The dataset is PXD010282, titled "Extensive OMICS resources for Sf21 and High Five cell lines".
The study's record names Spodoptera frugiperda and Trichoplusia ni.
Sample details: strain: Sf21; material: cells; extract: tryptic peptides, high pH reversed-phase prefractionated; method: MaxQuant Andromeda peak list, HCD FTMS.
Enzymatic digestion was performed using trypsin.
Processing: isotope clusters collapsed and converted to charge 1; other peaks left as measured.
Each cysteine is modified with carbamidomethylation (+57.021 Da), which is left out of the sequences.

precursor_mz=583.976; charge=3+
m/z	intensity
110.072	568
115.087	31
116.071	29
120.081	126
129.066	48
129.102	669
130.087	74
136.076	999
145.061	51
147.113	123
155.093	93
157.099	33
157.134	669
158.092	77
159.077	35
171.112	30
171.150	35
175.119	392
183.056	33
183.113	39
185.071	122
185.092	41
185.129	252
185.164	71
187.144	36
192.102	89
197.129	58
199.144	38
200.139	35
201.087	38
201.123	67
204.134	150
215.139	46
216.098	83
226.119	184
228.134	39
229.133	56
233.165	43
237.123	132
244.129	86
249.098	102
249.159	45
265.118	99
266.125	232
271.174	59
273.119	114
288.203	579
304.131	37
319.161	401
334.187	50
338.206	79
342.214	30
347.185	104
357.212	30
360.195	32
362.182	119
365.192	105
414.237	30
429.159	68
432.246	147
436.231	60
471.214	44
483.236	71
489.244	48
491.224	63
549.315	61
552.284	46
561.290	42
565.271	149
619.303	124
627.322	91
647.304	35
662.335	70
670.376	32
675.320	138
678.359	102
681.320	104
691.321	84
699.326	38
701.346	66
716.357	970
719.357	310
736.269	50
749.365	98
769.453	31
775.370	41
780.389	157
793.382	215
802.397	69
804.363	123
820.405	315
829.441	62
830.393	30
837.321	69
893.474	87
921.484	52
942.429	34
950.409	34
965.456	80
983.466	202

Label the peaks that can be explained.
{"175.119": "y1+ +R", "288.203": "y2+ +L", "619.303": "y5+ +SED", "716.357": "y6+ +P", "829.441": "y7+ +I", "266.125": "b2+ +HQ", "365.192": "b3+ +V", "436.231": "b4+ +A", "565.271": "b5+ +E", "678.359": "b6+ +L", "793.382": "b7+ +D", "921.484": "b8+ +K", "158.092": "y1-NH3+", "271.174": "y2-NH3+", "699.326": "y6-NH3+", "249.098": "b2-NH3+", "347.185": "b3-H2O+", "775.370": "b7-H2O+", "357.212": "int(LDK)", "429.159": "int(PSED)", "110.072": "imm. H"}

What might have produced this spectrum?
HQVAELDKIPSEDLR
How sure: secure, 99%

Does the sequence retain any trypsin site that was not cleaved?
Yes: after K8 (1 in all).

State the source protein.
Ubiquinol-cytochrome-c reductase complex assembly factor 1 (LOC118268209, A0A9R0D373, Spodoptera frugiperda), residues 222 to 236.

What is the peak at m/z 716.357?
m/z 716.357 is labelled y6+, which refers to the last 6 residues (PSEDLR), charge 1+.

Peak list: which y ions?
y1, y2, y5, y6 and y7.